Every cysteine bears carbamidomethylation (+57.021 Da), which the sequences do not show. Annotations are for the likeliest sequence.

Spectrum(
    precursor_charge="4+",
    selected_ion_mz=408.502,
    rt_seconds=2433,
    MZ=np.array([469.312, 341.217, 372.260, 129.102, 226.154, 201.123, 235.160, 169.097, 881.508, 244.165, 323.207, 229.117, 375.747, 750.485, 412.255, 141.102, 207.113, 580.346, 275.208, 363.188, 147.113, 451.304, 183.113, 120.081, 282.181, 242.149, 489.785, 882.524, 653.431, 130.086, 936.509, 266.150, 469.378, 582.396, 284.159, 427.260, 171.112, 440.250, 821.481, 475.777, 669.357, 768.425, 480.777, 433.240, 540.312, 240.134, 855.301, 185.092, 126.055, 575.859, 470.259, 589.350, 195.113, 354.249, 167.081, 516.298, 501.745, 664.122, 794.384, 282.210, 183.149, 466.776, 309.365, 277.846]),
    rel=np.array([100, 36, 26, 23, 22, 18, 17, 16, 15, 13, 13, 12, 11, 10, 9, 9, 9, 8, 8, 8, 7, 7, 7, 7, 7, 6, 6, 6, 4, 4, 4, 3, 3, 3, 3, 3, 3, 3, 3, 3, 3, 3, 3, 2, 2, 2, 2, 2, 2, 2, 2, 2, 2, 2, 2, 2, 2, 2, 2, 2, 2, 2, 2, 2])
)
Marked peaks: 147.113: y1, 275.208: y2, 372.260: y3, 469.312: y4, 235.160: y4^2, 582.396: y5, 653.431: y6, 750.485: y7, 375.747: y7^2, 229.117: b2, 470.259: b4, 881.508: b8, 489.785: b9^2, 129.102: y1-H2O, 130.086: y1-NH3, 354.249: y3-H2O, 451.304: y4-H2O, 580.346: b5-H2O, 480.777: b9-H2O^2, 516.298: b10-H2O^2, 201.123: a2, 141.102: internal PA-CO, 167.081: internal PS-H2O, 169.097: internal PA, 185.092: internal PS, 195.113: internal PP, 226.154: internal KP, 242.149: internal LQ, 266.150: internal PSV-H2O, 282.181: internal PAI, 284.159: internal PSV, 323.207: internal PPK, 412.255: internal KPSV
Match: LDLQKPSVPAIPPKK 0.99
Modified residues: none; Calculated monoisotopic mass: 1629.9818 Da; Protein: SH3 domain-containing kinase-binding protein 1 (SH3KBP1, Q96B97); Organism: Homo sapiens

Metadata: The sample was obtained from Homo sapiens. Digestion of the proteins employed trypsin. Fragment ions were generated by HCD.